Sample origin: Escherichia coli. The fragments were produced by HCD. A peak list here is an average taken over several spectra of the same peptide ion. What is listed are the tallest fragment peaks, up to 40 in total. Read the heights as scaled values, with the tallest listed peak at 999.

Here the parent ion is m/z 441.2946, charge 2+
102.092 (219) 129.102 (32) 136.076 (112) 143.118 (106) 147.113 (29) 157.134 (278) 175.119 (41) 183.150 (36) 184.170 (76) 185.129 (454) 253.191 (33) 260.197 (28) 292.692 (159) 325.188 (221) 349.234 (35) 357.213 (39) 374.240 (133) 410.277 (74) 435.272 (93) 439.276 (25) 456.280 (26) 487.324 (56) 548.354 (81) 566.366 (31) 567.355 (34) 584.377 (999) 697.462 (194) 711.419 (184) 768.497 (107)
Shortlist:
1) LAIPLNLK [0.99]
Molecular formula: C42H76N10O10 | Order not shown by the fragments: none
Assignments: y1 (147.113), y2 (260.197), y3 (374.240), y4 (487.324), y5 (584.377), y5^2 (292.692), y6 (697.462), y6^2 (349.234), y7 (768.497), b2 (185.129), y1-H2O (129.102), y3-NH3 (357.213), y5-NH3 (567.355), a2 (157.134), internal PLN (325.188)